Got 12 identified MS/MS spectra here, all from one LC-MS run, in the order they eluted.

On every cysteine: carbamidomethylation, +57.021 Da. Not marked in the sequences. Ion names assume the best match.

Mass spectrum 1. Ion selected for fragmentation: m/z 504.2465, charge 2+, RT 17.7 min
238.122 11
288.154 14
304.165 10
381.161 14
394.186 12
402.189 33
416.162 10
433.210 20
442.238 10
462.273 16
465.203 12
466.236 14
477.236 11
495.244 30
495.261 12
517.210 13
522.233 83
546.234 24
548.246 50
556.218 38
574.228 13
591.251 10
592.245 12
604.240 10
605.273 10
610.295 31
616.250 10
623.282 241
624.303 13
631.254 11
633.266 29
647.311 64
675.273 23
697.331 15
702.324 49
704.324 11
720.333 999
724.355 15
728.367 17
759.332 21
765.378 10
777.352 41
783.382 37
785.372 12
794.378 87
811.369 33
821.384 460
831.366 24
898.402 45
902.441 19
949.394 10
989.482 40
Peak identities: {"b3": 288.154, "y8-18^2": 402.189, "int PTGC": 416.162, "p-18^2": 495.244, "y5": 522.233, "int PTGCSA": 574.228, "y6-18": 605.273, "y6": 623.282, "y7-18": 702.324, "y7": 720.333, "y8": 821.384, "y9-18": 902.441}
First choice: SVTPTGCSAK (probable, 90%)
Modified residues: only the fixed ones
Intensity explained: 69%
Bond coverage: 4 of 9
Protein match: Lipocalin-like domain-containing protein (D1632_09260, A0A3M7LE70)
Protein positions: 54-63

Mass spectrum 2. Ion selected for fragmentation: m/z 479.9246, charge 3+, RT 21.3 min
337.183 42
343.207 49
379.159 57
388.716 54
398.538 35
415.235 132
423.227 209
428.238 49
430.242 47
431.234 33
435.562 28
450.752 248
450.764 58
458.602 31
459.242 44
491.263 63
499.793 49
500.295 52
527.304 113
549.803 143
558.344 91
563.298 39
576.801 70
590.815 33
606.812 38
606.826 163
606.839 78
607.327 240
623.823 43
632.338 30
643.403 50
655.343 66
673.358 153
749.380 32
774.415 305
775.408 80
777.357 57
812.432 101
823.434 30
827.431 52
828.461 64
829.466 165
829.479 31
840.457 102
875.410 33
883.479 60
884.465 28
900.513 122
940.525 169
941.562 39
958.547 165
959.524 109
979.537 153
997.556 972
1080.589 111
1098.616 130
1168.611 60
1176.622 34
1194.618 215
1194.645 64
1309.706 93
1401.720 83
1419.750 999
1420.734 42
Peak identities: {"y7^2": 415.235, "y3-17": 428.238, "y8^2": 450.752, "y4-17": 527.304, "y10^2": 549.803, "y11^2": 606.826, "y11^2 M+1": 607.327, "b12-17^2": 623.823, "b12^2": 632.338, "y5": 643.403, "y12^2": 655.343, "b8-18": 777.357, "y7-17": 812.432, "y7": 829.466, "y8-17": 883.479, "y8": 900.513, "y9-18": 979.537, "y9": 997.556, "y10-18": 1080.589, "y10": 1098.616, "y11-18": 1194.645, "y12": 1309.706}
First choice: QPNTPAGEVVNRR (secure, 99%)
Modified residues: none
Intensity explained: 45%
Bond coverage: 8 of 12
Protein match: TonB-dependent receptor (D1632_03275, A0A3M7LE47)
Protein positions: 536-548

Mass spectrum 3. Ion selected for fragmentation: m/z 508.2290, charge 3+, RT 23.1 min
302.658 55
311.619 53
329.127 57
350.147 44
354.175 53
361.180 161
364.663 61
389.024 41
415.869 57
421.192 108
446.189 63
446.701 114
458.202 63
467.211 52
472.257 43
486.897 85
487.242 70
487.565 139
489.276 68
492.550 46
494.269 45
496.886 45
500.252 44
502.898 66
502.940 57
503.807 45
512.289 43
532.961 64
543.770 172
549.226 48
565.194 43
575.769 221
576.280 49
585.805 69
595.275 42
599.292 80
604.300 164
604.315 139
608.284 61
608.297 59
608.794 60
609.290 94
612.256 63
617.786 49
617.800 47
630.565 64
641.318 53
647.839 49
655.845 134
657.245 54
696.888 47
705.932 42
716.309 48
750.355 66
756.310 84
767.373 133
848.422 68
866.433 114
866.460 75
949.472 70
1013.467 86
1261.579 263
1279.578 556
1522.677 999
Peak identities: {"y5^2": 302.658, "b5^2": 329.127, "y3": 361.180, "y4-17": 472.257, "p-64^3": 486.897, "y4": 489.276, "y9-64^2": 543.770, "y9^2": 575.769, "y5": 604.300, "b5": 657.245, "y6-17": 750.355, "b6": 756.310, "y6": 767.373, "y7-18": 848.422, "y7": 866.433, "y8-64": 949.472, "y8": 1013.467, "y10-18": 1261.579, "y10": 1279.578, "p": 1522.677}
First choice: GWEHM[+15.9949]VYDKADR (secure, 99%)
Modified residues: oxidation on M5
Intensity explained: 56%
Bond coverage: 8 of 11

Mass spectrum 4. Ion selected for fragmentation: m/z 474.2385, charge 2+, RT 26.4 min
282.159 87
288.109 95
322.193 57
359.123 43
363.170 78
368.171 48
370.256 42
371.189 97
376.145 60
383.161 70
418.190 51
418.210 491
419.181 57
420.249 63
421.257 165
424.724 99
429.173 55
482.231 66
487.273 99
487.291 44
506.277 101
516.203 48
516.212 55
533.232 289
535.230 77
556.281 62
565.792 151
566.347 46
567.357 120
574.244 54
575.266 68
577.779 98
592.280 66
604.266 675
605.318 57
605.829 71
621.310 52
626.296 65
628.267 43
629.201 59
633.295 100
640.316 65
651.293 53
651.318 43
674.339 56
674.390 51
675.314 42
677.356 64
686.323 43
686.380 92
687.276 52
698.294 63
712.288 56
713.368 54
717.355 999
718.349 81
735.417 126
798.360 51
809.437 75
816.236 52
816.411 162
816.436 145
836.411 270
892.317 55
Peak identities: {"int DAGD": 359.123, "y4": 418.210, "y5-17": 516.203, "y5": 533.232, "y6": 604.266, "b7-18": 640.316, "y7": 717.355, "y8": 816.411}
First choice: MVLADAGDR (secure, 99%)
Modified residues: none
Intensity explained: 40%
Bond coverage: 5 of 8

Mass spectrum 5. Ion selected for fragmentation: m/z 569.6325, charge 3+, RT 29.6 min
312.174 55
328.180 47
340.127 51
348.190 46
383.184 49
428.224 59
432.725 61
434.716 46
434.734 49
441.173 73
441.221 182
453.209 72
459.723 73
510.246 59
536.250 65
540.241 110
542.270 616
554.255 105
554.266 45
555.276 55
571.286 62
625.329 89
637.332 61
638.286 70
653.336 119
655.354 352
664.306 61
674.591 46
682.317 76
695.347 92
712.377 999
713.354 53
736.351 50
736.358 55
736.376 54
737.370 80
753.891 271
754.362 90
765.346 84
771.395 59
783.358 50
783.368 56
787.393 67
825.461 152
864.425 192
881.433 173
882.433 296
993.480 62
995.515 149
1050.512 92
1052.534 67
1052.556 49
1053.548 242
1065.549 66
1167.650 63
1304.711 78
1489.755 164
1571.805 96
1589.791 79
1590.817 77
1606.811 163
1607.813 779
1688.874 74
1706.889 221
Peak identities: {"y2": 312.174, "y5^2": 328.180, "int SDH": 340.127, "int TSDH": 441.173, "y3": 441.221, "int SDHL": 453.209, "b5": 540.241, "y4": 542.270, "b12-17^2": 625.329, "b6": 653.336, "y5": 655.354, "y6-17": 695.347, "y6": 712.377, "b7-18": 736.358, "y13^2": 753.891, "y7": 825.461, "b8-18": 864.425, "b8": 882.433, "b9": 995.515, "b10": 1052.534, "y10": 1167.650, "y11": 1304.711, "y13-17": 1489.755, "y14-18": 1589.791, "y14": 1607.813, "p": 1706.889}
First choice: VTSDHLTQLGLTEHR (secure, 99%)
Modified residues: none
Intensity explained: 66%
Bond coverage: 11 of 14

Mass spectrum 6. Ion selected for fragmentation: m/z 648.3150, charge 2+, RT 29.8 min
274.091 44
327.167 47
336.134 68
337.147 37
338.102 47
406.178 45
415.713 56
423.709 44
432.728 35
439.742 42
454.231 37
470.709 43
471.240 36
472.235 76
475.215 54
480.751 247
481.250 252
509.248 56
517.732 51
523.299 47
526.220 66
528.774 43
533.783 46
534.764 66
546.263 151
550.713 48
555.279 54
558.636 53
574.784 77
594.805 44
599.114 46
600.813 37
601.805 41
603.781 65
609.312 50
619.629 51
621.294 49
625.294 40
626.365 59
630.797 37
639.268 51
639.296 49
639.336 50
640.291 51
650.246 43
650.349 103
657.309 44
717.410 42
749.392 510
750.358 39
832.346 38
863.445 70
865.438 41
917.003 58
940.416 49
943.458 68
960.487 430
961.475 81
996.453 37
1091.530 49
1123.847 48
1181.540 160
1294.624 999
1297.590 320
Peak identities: {"b3": 336.134, "y7-17^2": 423.709, "y8-17^2": 472.235, "y8^2": 480.751, "y8^2 M+1": 481.250, "y4": 523.299, "y9^2": 546.263, "y10^2": 574.784, "p-18^2": 639.296, "y6": 749.392, "y7": 863.445, "y8-17": 943.458, "y8": 960.487, "y9": 1091.530}
First choice: FGMPNPEGYRK (secure, 99%)
Modified residues: none
Intensity explained: 36%
Bond coverage: 6 of 10
Protein match: Acetyl-coenzyme A carboxylase carboxyl transferase subunit alpha (accA, A0A3M7L618)
Protein positions: 129-139

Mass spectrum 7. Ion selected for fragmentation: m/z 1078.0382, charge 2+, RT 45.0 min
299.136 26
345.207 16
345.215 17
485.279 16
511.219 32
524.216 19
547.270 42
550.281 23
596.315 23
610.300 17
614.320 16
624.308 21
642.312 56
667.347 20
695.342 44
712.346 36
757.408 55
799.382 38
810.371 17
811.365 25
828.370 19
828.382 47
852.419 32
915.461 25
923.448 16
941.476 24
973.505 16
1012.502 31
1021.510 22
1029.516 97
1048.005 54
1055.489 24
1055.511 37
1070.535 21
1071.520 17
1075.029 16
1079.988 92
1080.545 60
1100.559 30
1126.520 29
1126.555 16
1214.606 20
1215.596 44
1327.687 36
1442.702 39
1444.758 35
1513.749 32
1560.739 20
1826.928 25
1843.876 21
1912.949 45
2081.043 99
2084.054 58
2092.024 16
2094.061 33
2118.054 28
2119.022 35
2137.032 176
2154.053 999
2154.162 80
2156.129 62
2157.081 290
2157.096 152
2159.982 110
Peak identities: {"a2": 299.136, "y3": 345.215, "b4-18": 511.219, "y5": 547.270, "a5": 614.320, "b5-18": 624.308, "b5": 642.312, "b6-18": 695.342, "y7": 757.408, "b7-18": 810.371, "b7": 828.382, "b8-18": 923.448, "b8": 941.476, "y10-17": 1012.502, "y10": 1029.516, "b9": 1055.511, "y11": 1100.559, "b10": 1126.555, "y12": 1214.606, "y13": 1327.687, "y14": 1442.702, "y15": 1513.749}
First choice: YYTTLADLNAGTNPISDPTK (probable, 90%)
Modified residues: none
Intensity explained: 20%
Bond coverage: 9 of 19

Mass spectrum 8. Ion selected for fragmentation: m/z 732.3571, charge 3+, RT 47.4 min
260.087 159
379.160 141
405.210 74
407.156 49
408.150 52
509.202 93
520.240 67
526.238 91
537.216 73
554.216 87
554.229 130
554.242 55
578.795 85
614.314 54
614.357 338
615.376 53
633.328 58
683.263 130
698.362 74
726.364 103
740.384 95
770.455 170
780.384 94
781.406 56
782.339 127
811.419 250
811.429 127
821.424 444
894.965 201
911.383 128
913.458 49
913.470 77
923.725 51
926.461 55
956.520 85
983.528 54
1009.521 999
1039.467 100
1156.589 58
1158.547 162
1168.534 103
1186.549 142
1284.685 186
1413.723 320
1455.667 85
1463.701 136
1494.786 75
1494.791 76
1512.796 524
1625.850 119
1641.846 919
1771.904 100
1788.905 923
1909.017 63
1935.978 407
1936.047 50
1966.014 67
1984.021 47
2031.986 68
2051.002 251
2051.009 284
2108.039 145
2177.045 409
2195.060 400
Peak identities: {"b3": 260.087, "a4": 379.160, "int EKF": 405.210, "b4": 407.156, "b9^2": 520.240, "b5": 554.229, "y10^2": 578.795, "b6": 683.263, "y12-18^2": 698.362, "p-18^3": 726.364, "y6": 740.384, "b7": 782.339, "y7": 811.419, "y14^2": 821.424, "y15^2": 894.965, "b8": 911.383, "y9": 1009.521, "b9": 1039.467, "y10": 1156.589, "a10": 1158.547, "b10-18": 1168.534, "b10": 1186.549, "y11": 1284.685, "y12": 1413.723, "b13": 1455.667, "y13-18": 1494.786, "y13": 1512.796, "y14": 1641.846, "y15-17": 1771.904, "y15": 1788.905, "y16": 1935.978, "y17": 2051.002, "y18": 2108.039, "p": 2195.060}
First choice: SGDFFEVEKFPTASYEITK (secure, 99%)
Modified residues: none
Intensity explained: 73%
Bond coverage: 12 of 18

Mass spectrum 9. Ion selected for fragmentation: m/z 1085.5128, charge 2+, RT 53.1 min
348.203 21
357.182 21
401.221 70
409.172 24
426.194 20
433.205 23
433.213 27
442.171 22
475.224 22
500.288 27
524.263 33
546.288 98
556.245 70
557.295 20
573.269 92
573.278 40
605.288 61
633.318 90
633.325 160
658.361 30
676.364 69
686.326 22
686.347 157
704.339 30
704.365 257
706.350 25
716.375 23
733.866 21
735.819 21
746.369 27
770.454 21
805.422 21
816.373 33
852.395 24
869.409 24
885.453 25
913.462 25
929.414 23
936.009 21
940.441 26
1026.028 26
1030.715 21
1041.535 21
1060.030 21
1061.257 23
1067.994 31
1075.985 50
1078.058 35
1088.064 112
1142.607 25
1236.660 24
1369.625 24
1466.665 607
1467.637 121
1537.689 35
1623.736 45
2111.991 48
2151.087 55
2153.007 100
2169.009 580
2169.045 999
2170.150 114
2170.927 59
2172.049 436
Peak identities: {"y3": 401.221, "b4": 433.205, "y4": 500.288, "b5": 546.288, "b6": 633.325, "a7": 676.364, "b7-18": 686.347, "b7": 704.365, "y15^2": 869.409, "y11": 1369.625, "y12": 1466.665, "y13": 1537.689}
First choice: GVEFLSAPPEAYYDMVPER (probable, 90%)
Modified residues: none
Intensity explained: 28%
Bond coverage: 7 of 18
Protein match: 4-hydroxyphenylpyruvate dioxygenase (hppD, A0A3M7THX7)
Protein positions: 283-301

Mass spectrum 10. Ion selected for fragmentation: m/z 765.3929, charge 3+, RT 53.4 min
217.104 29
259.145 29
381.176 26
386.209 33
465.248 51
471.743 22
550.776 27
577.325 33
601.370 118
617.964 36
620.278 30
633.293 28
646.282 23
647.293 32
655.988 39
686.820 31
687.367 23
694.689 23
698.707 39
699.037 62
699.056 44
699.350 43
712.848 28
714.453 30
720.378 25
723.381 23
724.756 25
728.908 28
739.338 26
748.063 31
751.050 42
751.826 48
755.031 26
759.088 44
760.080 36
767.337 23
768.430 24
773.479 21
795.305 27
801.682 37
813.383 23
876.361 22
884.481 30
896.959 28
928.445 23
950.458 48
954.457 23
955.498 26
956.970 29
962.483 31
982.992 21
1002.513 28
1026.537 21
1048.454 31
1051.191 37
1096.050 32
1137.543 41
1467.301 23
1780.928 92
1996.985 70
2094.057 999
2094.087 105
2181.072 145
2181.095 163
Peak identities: {"y5": 601.370, "y6": 714.453, "y16^2": 955.498, "y15": 1780.928, "y17": 1996.985, "y18": 2094.057, "y19": 2181.072}
First choice: ISPSEFAEQFKDNSIVLDVR (probable, 90%)
Modified residues: none
Intensity explained: 43%
Bond coverage: 7 of 19

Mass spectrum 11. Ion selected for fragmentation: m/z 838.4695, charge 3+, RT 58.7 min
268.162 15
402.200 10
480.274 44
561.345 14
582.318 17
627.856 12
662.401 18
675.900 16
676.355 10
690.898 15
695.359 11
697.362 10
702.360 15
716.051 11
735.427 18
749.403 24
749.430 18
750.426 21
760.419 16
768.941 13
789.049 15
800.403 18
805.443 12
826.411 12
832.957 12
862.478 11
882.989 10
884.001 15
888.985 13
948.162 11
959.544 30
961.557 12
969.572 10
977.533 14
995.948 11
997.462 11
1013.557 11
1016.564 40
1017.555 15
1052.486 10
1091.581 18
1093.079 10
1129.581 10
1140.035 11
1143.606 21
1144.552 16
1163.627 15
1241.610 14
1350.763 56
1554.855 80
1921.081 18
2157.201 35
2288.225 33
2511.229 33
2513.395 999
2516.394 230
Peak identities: {"y9^2": 480.274, "y5": 561.345, "y11^2": 582.318, "y7": 749.403, "b13^2": 749.430, "y22^3": 805.443, "y8": 862.478, "b16^2": 882.989, "y9": 959.544, "y10": 1016.564, "b19-18^2": 1017.555, "y21^2": 1143.606, "y11": 1163.627, "b12": 1350.763, "b14": 1554.855, "y20": 2157.201, "p": 2513.395}
First choice: VKEGNPILKEELFGPLGMVMIAK (probable, 90%)
Modified residues: none
Intensity explained: 65%
Bond coverage: 9 of 22

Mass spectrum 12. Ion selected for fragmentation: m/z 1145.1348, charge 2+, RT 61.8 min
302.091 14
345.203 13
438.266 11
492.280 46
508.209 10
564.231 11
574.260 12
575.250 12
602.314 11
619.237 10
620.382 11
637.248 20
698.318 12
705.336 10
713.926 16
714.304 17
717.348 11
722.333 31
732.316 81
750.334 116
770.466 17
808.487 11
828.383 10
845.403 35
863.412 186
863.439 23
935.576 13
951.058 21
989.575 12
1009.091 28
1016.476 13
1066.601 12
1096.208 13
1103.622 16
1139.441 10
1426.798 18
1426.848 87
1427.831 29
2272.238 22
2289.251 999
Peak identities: {"y4": 492.280, "b6-18": 619.237, "y5": 620.382, "b6": 637.248, "y14^2": 713.926, "a7": 722.333, "b7-18": 732.316, "b7": 750.334, "y15^2": 770.466, "b8-18": 845.403, "b8": 863.412, "y18^2": 951.058, "y10": 989.575, "y11": 1103.622, "y14": 1426.848, "p": 2289.251}
First choice: SADDFTLIPIINAGGALKPFTK (probable, 90%)
Modified residues: none
Intensity explained: 83%
Bond coverage: 8 of 21

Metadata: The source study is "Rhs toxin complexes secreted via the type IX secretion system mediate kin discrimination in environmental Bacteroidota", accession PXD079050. The sample was sourced from Chryseobacterium nematophagum. Conditions of this sample: material: culture supernatant (secreted proteins); genotype: wild type; time: overnight culture; extract: TCA precipitation. Proteins were proteolysed with trypsin. The mass spectrometer was timsTOF HT.